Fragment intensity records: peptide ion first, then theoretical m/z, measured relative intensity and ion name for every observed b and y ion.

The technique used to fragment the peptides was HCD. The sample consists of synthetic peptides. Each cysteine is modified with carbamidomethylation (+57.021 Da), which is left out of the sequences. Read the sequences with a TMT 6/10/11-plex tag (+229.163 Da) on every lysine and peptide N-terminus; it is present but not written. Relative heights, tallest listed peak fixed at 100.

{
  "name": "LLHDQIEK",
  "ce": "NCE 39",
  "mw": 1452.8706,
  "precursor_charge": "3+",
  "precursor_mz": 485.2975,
  "MZ": [297.202, 343.254, 354.716, 376.276, 418.745, 456.338, 475.287, 499.777, 505.318, 539.808, 556.319, 593.397, 618.402, 708.424, 746.461, 836.483, 861.488],
  "ab": [38, 42, 73, 49, 40, 100, 2, 3, 84, 1, 1, 11, 32, 27, 8, 3, 7],
  "annotation": ["b3++", "b1+", "b4++", "y1+", "b5++", "b2+", "b6++", "y6++", "y2+", "b7++", "y7++", "b3+", "y3+", "b4+", "y4+", "b5+", "y5+"]
}

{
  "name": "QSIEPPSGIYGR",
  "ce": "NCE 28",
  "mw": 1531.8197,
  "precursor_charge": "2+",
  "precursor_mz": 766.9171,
  "MZ": [175.119, 232.140, 358.229, 395.204, 445.261, 558.345, 565.309, 687.387, 749.394, 784.440, 846.447, 975.489, 1025.547, 1088.573, 1138.631, 1175.605],
  "ab": [8, 4, 33, 4, 18, 20, 2, 100, 6, 4, 98, 14, 6, 10, 6, 18],
  "annotation": ["y1+", "y2+", "b1+", "y3+", "b2+", "b3+", "y5+", "b4+", "y7+", "b5+", "y8+", "y9+", "b8+", "y10+", "b9+", "y11+"]
}

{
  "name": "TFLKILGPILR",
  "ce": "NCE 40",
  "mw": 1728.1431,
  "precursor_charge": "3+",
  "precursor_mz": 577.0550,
  "MZ": [175.119, 288.203, 331.218, 474.818, 478.286, 498.340, 531.360, 555.361, 569.897, 587.902, 591.370, 616.413, 626.439, 664.939, 668.445, 699.974, 721.481, 778.023, 781.529],
  "ab": [81, 5, 19, 57, 16, 11, 51, 30, 8, 38, 11, 100, 11, 8, 24, 22, 24, 14, 14],
  "annotation": ["y1+", "y2+", "b1+", "b4++", "b2+", "y4+", "b5++", "y5+", "y8++", "b6++", "b3+", "b7++", "y9++", "b8++", "y6+", "y10++", "b9++", "b10++", "y7+"]
}

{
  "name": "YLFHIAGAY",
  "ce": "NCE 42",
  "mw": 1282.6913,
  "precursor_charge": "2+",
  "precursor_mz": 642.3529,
  "MZ": [182.081, 253.118, 393.234, 395.726, 452.268, 506.318, 653.386, 790.445],
  "ab": [6, 2, 15, 14, 1, 47, 100, 13],
  "annotation": ["y1+", "y2+", "b1+", "b4++", "b5++", "b2+", "b3+", "b4+"]
}

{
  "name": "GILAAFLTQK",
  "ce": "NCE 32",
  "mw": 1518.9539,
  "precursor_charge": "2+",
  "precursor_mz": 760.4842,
  "MZ": [287.192, 376.276, 400.276, 504.334, 513.360, 584.397, 605.382, 655.434, 718.466, 802.502, 865.534, 915.586, 936.572, 1007.609, 1016.634, 1120.693, 1144.693, 1233.777],
  "ab": [38, 64, 100, 45, 90, 91, 77, 84, 55, 63, 58, 42, 57, 51, 19, 43, 10, 7],
  "annotation": ["b1+", "y1+", "b2+", "y2+", "b3+", "b4+", "y3+", "b5+", "y4+", "b6+", "y5+", "b7+", "y6+", "y7+", "b8+", "y8+", "b9+", "y9+"]
}

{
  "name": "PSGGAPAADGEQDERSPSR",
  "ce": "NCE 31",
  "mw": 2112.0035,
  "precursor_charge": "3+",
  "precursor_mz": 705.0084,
  "MZ": [175.119, 301.672, 359.204, 366.193, 414.255, 423.707, 446.236, 471.276, 487.736, 528.298, 552.257, 580.768, 599.335, 638.282, 731.379, 757.845, 767.425, 821.874, 834.395, 838.462, 850.385, 877.911, 893.901, 953.489, 969.953, 1010.510, 1139.553, 1160.529, 1267.612, 1382.639, 1511.681],
  "ab": [9, 13, 3, 50, 3, 2, 5, 1, 13, 2, 1, 100, 18, 4, 3, 5, 7, 2, 4, 5, 5, 4, 4, 46, 13, 2, 7, 3, 1, 16, 3],
  "annotation": ["y1+", "y5++", "y3+", "y6++", "b2+", "y7++", "y4+", "b3+", "y8++", "b4+", "y9++", "y10++", "b5+", "y11++", "y6+", "y14++", "b7+", "y16++", "b15++", "b8+", "y17++", "b16++", "y18++", "b9+", "b18++", "b10+", "b11+", "y10+", "b12+", "b13+", "b14+"]
}

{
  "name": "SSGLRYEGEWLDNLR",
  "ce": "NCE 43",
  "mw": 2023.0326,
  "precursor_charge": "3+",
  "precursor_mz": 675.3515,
  "MZ": [175.119, 288.203, 317.202, 365.724, 402.246, 404.234, 447.256, 461.256, 511.777, 517.273, 540.288, 574.340, 604.809, 630.357, 697.849, 754.391, 782.399, 811.904, 816.436, 854.426, 868.926, 925.468, 945.479, 1002.500, 1131.543, 1208.611, 1294.606, 1394.690],
  "ab": [100, 15, 13, 19, 98, 13, 2, 47, 12, 17, 6, 19, 51, 15, 16, 4, 1, 21, 14, 2, 4, 3, 2, 15, 6, 4, 5, 2],
  "annotation": ["y1+", "y2+", "b1+", "b5++", "y3+", "b2+", "b6++", "b3+", "b7++", "y4+", "b8++", "b4+", "b9++", "y5+", "b10++", "b11++", "y12++", "b12++", "y6+", "y14++", "b13++", "b14++", "y7+", "y8+", "y9+", "b9+", "y10+", "b10+"]
}

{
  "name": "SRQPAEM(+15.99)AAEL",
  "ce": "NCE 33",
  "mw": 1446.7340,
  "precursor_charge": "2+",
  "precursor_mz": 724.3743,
  "MZ": [132.102, 261.145, 317.202, 332.182, 385.230, 449.751, 473.303, 523.269, 558.787, 594.306, 601.362, 658.827, 769.452, 847.387, 898.494, 1045.530, 1116.567, 1187.604],
  "ab": [4, 4, 4, 4, 4, 31, 10, 24, 37, 67, 12, 100, 4, 4, 12, 4, 4, 6],
  "annotation": ["y1+", "y2+", "b1+", "y3+", "b5++", "b6++", "b2+", "b7++", "b8++", "b9++", "b3+", "b10++", "b5+", "y8+", "b6+", "b7+", "b8+", "b9+"]
}

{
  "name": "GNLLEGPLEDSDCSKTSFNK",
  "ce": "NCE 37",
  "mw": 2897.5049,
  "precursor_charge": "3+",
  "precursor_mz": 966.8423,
  "MZ": [287.192, 376.276, 401.235, 490.319, 514.319, 591.866, 627.403, 635.382, 637.387, 715.397, 724.419, 756.445, 772.911, 813.467, 816.427, 825.467, 873.940, 938.462, 1023.604, 1043.530, 1072.041, 1136.562, 1152.646, 1193.104, 1249.646, 1267.673, 1269.757, 1354.705, 1469.732],
  "ab": [22, 47, 72, 31, 97, 12, 84, 9, 16, 94, 31, 100, 9, 47, 69, 41, 22, 12, 12, 16, 31, 16, 9, 6, 6, 22, 6, 3, 16],
  "annotation": ["b1+", "y1+", "b2+", "y2+", "b3+", "y6++", "b4+", "y7++", "y3+", "y8++", "y4+", "b5+", "y9++", "b6+", "y10++", "y5+", "y11++", "y12++", "b8+", "y14++", "y15++", "y16++", "b9+", "y17++", "y18++", "b10+", "y7+", "b11+", "b12+"]
}

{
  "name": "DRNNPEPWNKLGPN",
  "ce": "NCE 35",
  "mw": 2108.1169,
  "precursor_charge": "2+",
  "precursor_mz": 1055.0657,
  "MZ": [133.061, 230.114, 287.135, 345.197, 501.298, 526.770, 615.341, 676.831, 729.384, 757.477, 826.437, 855.460, 871.520, 882.971, 912.002, 940.513, 955.479, 989.039, 1154.652, 1238.612, 1352.654, 1380.747],
  "ab": [2, 23, 12, 45, 26, 6, 17, 9, 43, 16, 10, 100, 13, 36, 47, 43, 85, 6, 42, 10, 28, 12],
  "annotation": ["y1+", "y2+", "y3+", "b1+", "b2+", "b7++", "b3+", "b9++", "b4+", "y5+", "b5+", "b10++", "y6+", "y13++", "b11++", "b12++", "b6+", "b13++", "y8+", "b8+", "b9+", "y10+"]
}

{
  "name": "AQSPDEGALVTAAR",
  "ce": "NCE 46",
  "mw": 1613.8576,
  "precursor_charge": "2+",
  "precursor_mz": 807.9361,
  "MZ": [175.119, 246.156, 301.207, 317.193, 418.241, 429.266, 516.298, 517.309, 613.351, 630.393, 701.430, 728.378, 758.452, 857.420, 887.495, 914.442, 985.479, 1002.521, 1098.563, 1099.574, 1186.606],
  "ab": [91, 14, 100, 15, 14, 70, 48, 13, 1, 5, 3, 32, 16, 9, 23, 27, 27, 3, 4, 7, 2],
  "annotation": ["y1+", "y2+", "b1+", "y3+", "y4+", "b2+", "b3+", "y5+", "b4+", "y6+", "y7+", "b5+", "y8+", "b6+", "y9+", "b7+", "b8+", "y10+", "b9+", "y11+", "y12+"]
}

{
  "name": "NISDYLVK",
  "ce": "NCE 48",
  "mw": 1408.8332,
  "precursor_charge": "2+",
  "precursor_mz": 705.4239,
  "MZ": [344.213, 376.276, 457.297, 475.344, 544.329, 588.428, 659.356, 751.492, 822.419, 866.518, 935.504, 953.551],
  "ab": [100, 48, 18, 20, 8, 7, 69, 6, 16, 1, 6, 2],
  "annotation": ["b1+", "y1+", "b2+", "y2+", "b3+", "y3+", "b4+", "y4+", "b5+", "y5+", "b6+", "y6+"]
}

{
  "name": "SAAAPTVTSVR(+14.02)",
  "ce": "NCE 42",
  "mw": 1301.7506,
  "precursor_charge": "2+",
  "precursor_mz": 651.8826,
  "MZ": [189.135, 288.203, 317.202, 375.235, 388.239, 459.276, 476.283, 530.314, 575.351, 627.366, 676.399, 728.414, 773.452, 827.482, 844.489, 915.526, 986.563],
  "ab": [100, 8, 45, 5, 42, 76, 5, 90, 4, 2, 2, 24, 14, 7, 5, 4, 3],
  "annotation": ["y1+", "y2+", "b1+", "y3+", "b2+", "b3+", "y4+", "b4+", "y5+", "b5+", "y6+", "b6+", "y7+", "b7+", "y8+", "y9+", "y10+"]
}

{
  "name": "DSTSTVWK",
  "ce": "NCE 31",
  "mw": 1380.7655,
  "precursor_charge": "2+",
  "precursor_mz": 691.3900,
  "MZ": [345.197, 376.276, 432.229, 533.277, 562.355, 620.309, 661.423, 721.357, 762.471, 820.425, 849.503, 950.551, 1006.504, 1037.583],
  "ab": [60, 86, 34, 24, 100, 25, 38, 41, 25, 81, 31, 29, 42, 55],
  "annotation": ["b1+", "y1+", "b2+", "b3+", "y2+", "b4+", "y3+", "b5+", "y4+", "b6+", "y5+", "y6+", "b7+", "y7+"]
}